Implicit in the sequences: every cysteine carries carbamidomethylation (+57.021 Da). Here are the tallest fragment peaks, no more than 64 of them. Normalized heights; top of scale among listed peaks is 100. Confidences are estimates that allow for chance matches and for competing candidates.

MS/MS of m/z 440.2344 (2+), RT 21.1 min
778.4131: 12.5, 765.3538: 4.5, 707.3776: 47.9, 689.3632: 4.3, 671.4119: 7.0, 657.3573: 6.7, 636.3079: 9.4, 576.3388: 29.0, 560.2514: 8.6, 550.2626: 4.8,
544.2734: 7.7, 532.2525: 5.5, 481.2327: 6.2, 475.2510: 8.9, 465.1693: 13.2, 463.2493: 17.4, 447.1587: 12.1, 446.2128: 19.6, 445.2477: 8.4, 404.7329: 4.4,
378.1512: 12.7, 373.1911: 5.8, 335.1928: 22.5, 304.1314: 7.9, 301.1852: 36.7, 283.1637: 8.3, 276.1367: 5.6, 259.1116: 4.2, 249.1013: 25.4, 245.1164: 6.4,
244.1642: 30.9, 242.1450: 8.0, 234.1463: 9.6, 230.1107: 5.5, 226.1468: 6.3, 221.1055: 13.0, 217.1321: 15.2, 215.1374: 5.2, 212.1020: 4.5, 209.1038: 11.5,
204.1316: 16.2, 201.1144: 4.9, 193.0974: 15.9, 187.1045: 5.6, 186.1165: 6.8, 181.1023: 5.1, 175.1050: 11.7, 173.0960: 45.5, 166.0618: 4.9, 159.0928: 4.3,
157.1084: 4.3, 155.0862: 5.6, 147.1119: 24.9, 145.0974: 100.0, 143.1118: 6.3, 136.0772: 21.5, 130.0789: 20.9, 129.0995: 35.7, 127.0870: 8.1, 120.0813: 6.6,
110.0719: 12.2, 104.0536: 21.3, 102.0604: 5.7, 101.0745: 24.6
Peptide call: TAMIQTSK (prob. 99%)
Modified residues: none | Theoretical neutral mass: 878.4532 Da | Error: +1.2 ppm | Matched intensity: 35% | From protein: Keratin, type I cytoskeletal 13 (KRT13, P13646) | Position in protein: 311-318 | Peptide ends: one end was not made by the enzyme | Stretches of unproven order: none
Peak labels: 104.0536 [imm M], 145.0974 [a2], 147.1119 [y1], 234.1463 [y2], 276.1367 [a3], 304.1314 [b3], 335.1928 [y3], 373.1911 [internal-MIQ], 445.2477 [y4-H2O], 463.2493 [y4], 576.3388 [y5], 689.3632 [y6-H2O], 707.3776 [y6], 778.4131 [y7]

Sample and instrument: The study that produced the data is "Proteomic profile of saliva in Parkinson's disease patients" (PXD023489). The sample was taken from Homo sapiens. Conditions of this sample: material: saliva. The peptides come from proteins digested with trypsin. Instrument | Q Exactive.